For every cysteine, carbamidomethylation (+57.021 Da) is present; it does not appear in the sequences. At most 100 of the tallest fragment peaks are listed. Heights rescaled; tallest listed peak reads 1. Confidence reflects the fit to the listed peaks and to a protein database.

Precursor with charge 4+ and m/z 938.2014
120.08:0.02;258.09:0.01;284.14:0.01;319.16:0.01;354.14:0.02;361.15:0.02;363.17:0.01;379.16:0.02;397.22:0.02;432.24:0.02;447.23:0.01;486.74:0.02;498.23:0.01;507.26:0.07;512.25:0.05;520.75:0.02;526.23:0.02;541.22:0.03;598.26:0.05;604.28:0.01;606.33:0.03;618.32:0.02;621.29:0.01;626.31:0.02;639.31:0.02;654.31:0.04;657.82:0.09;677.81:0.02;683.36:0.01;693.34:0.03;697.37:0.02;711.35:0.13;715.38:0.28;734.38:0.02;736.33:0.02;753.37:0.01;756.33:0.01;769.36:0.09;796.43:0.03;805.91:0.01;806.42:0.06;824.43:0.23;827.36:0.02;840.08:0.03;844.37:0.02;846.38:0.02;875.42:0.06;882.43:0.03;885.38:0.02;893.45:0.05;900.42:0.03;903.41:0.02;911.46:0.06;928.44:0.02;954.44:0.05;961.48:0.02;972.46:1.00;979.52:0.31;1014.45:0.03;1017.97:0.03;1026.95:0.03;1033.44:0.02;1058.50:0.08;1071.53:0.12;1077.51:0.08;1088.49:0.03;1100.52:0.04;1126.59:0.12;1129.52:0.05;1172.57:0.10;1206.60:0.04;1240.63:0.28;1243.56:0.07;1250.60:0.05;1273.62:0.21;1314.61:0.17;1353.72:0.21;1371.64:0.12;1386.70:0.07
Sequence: HSEPFLLSM[+15.9949]ANAGPNTNGSQFFITTVPCPWLDGK
P(correct): 99%
Formula: C168H249N43O51S2
Calculated mass: 3748.7654 Da
Bonds covered: 20 of 33
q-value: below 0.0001
Source protein: peptidylprolyl isomerase (BN1205_043590, B9Q019)
Residues: 275-308
Organism: Toxoplasma gondii
Neutral mass: 3748.776 Da
Explained peaks: 120.08 (imm. F), 258.09 (internal PC), 284.14 (internal PW), 319.16 (y3), 354.14 (b3), 363.17 (internal SQF), 397.22 (internal PWL), 432.24 (y4), 447.23 (b8-H2O^2), 486.74 (y8^2), 512.25 (internal PWLD), 520.75 (b9-H2O^2), 541.22 (internal PCPW), 598.26 (b5), 618.32 (y5), 654.31 (internal PCPWL), 657.82 (b12^2), 677.81 (b13-NH3^2), 693.34 (b6-H2O), 697.37 (y6-H2O), 711.35 (b6), 715.38 (y6), 806.42 (b7-H2O), 824.43 (b7), 875.42 (y7), 893.45 (b8-H2O), 911.46 (b8), 954.44 (y8-H2O), 972.46 (y8), 1026.95 (b20-NH3^2), 1058.50 (b9), 1071.53 (y9), 1129.52 (b10), 1172.57 (y10), 1243.56 (b11), 1250.60 (prec^3), 1273.62 (y11), 1314.61 (b12), 1371.64 (b13), 1386.70 (y12)

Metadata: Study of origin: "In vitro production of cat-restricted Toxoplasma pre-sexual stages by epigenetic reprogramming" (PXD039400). Species in the dataset: Homo sapiens and Toxoplasma gondii RH. Sample conditions: strain: RH AP2XII-1 mAID / AP2XI-2 mAID; material: infected human foreskin fibroblast cells; genotype: AP2XII-1 and AP2XI-2 conditional double knockdown (auxin-inducible degron); treatment: indole-3-acetic acid (AP2 depletion); time: 48 h; medium: DMEM with 10% fetal bovine serum. Cleaved with trypsin. Measurements were performed with Q Exactive HF as the instrument.